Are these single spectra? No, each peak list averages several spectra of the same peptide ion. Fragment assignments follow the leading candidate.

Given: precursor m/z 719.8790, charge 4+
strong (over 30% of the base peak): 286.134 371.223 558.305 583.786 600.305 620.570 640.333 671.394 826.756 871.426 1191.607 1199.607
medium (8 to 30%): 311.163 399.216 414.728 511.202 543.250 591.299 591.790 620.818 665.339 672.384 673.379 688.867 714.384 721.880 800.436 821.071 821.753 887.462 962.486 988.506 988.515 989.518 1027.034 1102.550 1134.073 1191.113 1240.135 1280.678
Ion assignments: {"b3": 286.13, "internal-PNV": 311.16, "a4": 371.22, "b4": 399.22, "y9-NH3++": 543.25, "y4": 558.31, "y10-H2O++": 591.30, "y10-NH3++": 591.79, "y10++": 600.31, "y5": 671.39, "y6": 800.44, "y21+++": 826.76, "y14++": 871.43, "y7": 887.46, "y8": 988.52, "y8 isotope": 989.52, "y17++": 1027.03, "y9": 1102.55, "y19++": 1134.07, "y20++": 1191.11, "y20++ isotope": 1191.61, "y10": 1199.61}
Best candidate: GLDIPNVDLVVHYEIPNTSELFVHR
Conf.: very strong
Elemental formula: C131H202N34O39
Theoretical neutral mass: 2875.4868 Da
Matched intensity: 64%
Cleavages seen: 13 of 24
Residues the ladder does not order: G1-D3, V7-D8, L9-V11, H12-I15, F22-R25

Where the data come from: The origin of the sample is Zea mays. Fragment ions were generated by CID.